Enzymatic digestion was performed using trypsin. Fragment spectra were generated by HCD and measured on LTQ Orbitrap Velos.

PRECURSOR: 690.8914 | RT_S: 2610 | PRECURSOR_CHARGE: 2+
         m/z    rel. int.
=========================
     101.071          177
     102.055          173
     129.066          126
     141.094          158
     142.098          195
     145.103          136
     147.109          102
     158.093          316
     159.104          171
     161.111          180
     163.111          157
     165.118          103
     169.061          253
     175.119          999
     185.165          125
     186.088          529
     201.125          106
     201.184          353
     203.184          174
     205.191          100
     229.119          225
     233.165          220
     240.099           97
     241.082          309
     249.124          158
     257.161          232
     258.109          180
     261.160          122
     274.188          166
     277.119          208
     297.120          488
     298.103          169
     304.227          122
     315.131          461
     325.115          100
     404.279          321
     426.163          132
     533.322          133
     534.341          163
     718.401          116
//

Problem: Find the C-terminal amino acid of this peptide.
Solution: R (arginine).

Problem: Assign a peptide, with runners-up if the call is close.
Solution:
#1 (itraq8)-VEGQEFIVR: near certain

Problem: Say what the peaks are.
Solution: {"y1": 175.119, "y2": 274.188, "y4": 534.341, "b1": 404.279, "b2": 533.322, "b4": 718.401, "y1-NH3": 158.093, "y2-NH3": 257.161, "int EGQ-H2O": 297.120, "int EGQ": 315.131, "imm Q": 101.071, "imm E": 102.055}

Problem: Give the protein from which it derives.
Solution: Unconventional myosin-X (Myo10, D3ZJP6, Rattus norvegicus), residues 1390 to 1398.

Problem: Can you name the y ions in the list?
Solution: y1, y2 and y4.

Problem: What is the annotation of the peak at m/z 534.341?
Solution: The peak at m/z 534.341 belongs to y4, i.e. the last 4 residues (FIVR), charge 1+.

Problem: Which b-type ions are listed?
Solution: b1, b2 and b4.